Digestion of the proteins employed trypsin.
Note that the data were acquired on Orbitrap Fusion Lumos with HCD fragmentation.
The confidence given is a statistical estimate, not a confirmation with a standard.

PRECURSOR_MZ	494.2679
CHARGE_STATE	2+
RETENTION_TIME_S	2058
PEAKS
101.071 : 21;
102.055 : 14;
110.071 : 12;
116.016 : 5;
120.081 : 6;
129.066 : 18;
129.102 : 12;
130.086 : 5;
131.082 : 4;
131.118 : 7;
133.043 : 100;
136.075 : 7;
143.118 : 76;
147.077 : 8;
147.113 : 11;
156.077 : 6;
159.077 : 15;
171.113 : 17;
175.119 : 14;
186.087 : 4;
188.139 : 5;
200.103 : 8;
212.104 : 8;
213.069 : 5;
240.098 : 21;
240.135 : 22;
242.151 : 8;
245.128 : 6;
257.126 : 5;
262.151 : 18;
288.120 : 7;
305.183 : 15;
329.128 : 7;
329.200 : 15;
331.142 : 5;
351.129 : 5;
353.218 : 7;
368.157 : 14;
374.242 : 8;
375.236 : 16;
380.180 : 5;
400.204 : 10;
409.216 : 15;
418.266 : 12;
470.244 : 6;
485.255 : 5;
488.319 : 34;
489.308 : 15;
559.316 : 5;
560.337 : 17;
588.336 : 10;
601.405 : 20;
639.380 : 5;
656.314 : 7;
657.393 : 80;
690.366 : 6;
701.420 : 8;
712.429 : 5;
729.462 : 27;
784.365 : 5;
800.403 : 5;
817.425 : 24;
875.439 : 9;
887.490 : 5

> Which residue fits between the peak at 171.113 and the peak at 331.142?
Observed difference: 160.029. Matching residue: cysteine (C) with carbamidomethylation. Residue mass: 160.031.

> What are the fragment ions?
mz,ion
133.043,imm. C(cam)
657.393,y7
143.118,a2
817.425,y8
240.135,int. PAA
560.337,y6
171.113,b2
329.200,y7^2+
489.308,y5
305.183,y3
409.216,y8^2+
418.266,y4
129.102,y1-18
147.113,y1
242.151,int. ALG
353.218,int. PAAL
329.128,int. C(+57.02)PA
639.380,y7-18
331.142,b3
130.086,y1-17
800.403,y8-17

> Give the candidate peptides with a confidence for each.
GIC(+57.02)PAALGTK
Confidence: 0.99

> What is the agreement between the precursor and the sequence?
The theoretical m/z is 494.2682, which gives an error of -0.7 ppm.

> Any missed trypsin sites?
No missed cleavages.

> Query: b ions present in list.
b2 and b3.

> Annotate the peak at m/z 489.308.
m/z 489.308 represents y5, namely the last 5 residues (ALGTK), charge 1+.